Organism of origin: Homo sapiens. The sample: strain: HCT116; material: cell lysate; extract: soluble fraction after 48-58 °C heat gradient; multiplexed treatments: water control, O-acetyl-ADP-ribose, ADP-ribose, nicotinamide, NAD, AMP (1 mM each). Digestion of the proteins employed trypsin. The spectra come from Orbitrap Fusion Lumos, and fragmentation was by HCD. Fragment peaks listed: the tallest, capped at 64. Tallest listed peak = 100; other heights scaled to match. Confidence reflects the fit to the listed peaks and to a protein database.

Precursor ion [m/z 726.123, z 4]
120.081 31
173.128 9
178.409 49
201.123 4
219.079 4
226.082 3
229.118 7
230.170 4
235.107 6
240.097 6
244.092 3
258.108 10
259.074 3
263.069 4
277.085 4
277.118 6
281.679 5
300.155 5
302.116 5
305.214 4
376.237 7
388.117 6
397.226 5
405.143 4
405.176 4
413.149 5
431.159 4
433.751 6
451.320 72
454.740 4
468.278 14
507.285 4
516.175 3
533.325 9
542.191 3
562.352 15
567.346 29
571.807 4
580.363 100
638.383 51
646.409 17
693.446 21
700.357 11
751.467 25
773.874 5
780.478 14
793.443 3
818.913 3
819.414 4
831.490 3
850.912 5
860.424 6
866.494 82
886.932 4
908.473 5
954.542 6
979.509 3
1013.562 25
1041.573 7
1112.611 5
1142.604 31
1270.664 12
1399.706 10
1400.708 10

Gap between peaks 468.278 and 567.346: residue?
Observed difference: 99.068. Matching residue: valine (V). Residue mass: 99.068.

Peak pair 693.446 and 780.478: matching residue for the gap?
It works out to 87.032, which fits serine (S) (residue mass 87.032).

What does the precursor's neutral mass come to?
2900.463 Da, obtained as 4 × (m/z − 1.00728).

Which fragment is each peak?
immonium F at 120.081; internal SL-CO at 173.128; internal SL at 201.123; internal M[Oxidation]A at 219.079; internal LD at 229.118; internal EQ-H2O at 240.097; internal EQ at 258.108; internal EM[Oxidation]-H2O at 259.074; internal EM[Oxidation] at 277.085; internal FE at 277.118; y2-H2O++ at 281.679; internal ALD at 300.155; cleaved tag at 305.214; internal QEM[Oxidation] at 405.143; internal FEQ at 405.176; y1+ at 451.320; b1+ at 468.278; y2-H2O+ at 562.352; b2+ at 567.346; y2+ at 580.363; b3+ at 638.383; y3+ at 693.446; b4+ at 751.467; y4+ at 780.478; b5+ at 866.494; y6+ at 954.542; b6+ at 1013.562; y7+ at 1041.573; y8+ at 1112.611; b7+ at 1142.604; b8+ at 1270.664; b9+ at 1399.706; b9+ iso1 at 1400.708

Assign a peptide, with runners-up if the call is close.
[TMTpro]-YVALDFEQEM[Oxidation]ATAASSSSLEK[TMTpro]
Conf.: very high

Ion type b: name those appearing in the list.
b1, b2, b3, b4, b5, b6, b7, b8 and b9.

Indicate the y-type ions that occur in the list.
y1, y2, y3, y4, y6, y7 and y8.

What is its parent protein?
Actin, cytoplasmic 2 (ACTG1, P63261), residues 218 to 238 (not unique: other genes encoding it, 2).

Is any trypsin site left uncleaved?
Missed cleavages: none.